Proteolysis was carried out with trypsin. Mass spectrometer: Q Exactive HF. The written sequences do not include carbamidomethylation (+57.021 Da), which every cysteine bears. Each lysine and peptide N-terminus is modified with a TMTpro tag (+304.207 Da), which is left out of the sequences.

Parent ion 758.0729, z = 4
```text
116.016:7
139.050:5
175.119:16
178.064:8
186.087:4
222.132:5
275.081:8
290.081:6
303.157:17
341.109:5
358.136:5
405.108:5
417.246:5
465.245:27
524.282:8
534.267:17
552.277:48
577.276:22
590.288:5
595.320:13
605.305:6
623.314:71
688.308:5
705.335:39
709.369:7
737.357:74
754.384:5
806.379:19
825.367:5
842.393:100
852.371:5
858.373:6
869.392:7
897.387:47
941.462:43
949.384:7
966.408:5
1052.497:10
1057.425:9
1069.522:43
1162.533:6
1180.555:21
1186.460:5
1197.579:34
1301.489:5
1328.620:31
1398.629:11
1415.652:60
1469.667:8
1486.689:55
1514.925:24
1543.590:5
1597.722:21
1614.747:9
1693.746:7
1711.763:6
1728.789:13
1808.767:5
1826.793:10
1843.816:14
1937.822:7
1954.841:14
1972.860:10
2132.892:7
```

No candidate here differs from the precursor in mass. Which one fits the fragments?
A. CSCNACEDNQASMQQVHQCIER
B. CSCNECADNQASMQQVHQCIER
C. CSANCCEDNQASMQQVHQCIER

C

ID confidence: confident, 99%
Labelled peaks:
175.119  y1+
417.246  y3+
577.276  y4+
705.335  y5+
842.393  y6+
941.462  y7+
1069.522  y8+
1197.579  y9+
1328.620  y10+
1415.652  y11+
1486.689  y12+
1614.747  y13+
1728.789  y14+
1843.816  y15+
1972.860  y16+
2132.892  y17+
465.245  b1+
552.277  b2+
623.314  b3+
737.357  b4+
897.387  b5+
1057.425  b6+
1186.460  b7+
1301.489  b8+
1543.590  b10+
688.308  y5-NH3+
825.367  y6-NH3+
1052.497  y8-NH3+
1180.555  y9-NH3+
590.288  y9-H2O++
1398.629  y11-NH3+
1469.667  y12-NH3+
1597.722  y13-NH3+
1711.763  y14-NH3+
1826.793  y15-NH3+
1954.841  y16-H2O+
534.267  b2-H2O+
605.305  b3-H2O+
524.282  a2+
595.320  a3+
869.392  a5+
186.087  int(AN)
275.081  int(NC)
290.081  int(CE)
358.136  int(DNQ)
405.108  int(CED)